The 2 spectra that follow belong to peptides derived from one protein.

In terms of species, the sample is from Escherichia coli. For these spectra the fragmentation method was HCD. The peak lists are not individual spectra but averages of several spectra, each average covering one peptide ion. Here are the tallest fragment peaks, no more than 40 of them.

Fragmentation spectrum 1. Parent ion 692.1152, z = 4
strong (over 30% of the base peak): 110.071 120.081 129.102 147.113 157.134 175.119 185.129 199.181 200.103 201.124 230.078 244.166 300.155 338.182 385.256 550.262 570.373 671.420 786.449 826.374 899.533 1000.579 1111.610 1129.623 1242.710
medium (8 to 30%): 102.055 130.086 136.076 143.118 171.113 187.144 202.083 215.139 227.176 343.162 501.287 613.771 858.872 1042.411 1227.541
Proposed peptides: {"LADLM(ox)EAHAEELALLETLDTGKPIR": "firm"}
Peak assignments:
157.13,a2
671.42,y6
786.45,y7
1129.62,y10
1000.58,y9
185.13,b2
175.12,y1
385.26,y3
300.16,b3
199.18,int. LL-CO
899.53,y8
1242.71,y11
1111.61,y10-H2O
570.37,y5
110.07,H immonium
215.14,int. TL
613.77,b11²⁺
227.18,int. LL
187.14,int. TL-CO
102.06,E immonium

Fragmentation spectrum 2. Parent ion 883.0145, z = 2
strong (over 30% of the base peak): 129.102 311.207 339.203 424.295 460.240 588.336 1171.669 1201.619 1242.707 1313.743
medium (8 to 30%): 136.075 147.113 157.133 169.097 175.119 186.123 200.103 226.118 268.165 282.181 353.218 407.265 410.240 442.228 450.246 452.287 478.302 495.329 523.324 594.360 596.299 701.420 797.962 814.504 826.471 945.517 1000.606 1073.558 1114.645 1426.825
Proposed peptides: {"LGPALAAGNSVILKPSEK": "firm"}
Peak assignments:
460.24,y4
1313.74,y13
1242.71,y12
1171.67,y11
339.20,b4
588.34,y5
311.21,a4
424.30,a5
129.10,y1-H2O
797.96,y16²⁺
226.12,int. GPA
452.29,b5
701.42,y6
523.32,b6
169.10,int. PA
268.17,b3
282.18,int. PAL
495.33,a6
1426.83,y14
814.50,y7
147.11,y1
594.36,b7
826.47,y17²⁺
200.10,int. AAG
1114.65,y10
442.23,y4-H2O
353.22,int. PALA
1000.61,y9

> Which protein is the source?
NADP/NAD-dependent aldehyde dehydrogenase PuuC (puuC, P23883).

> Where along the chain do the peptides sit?
LADLMEAHAEELALLETLDTGKPIR (90-114), LGPALAAGNSVILKPSEK (178-195).

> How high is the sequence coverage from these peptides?
9% coverage, from 43 of 495 residues.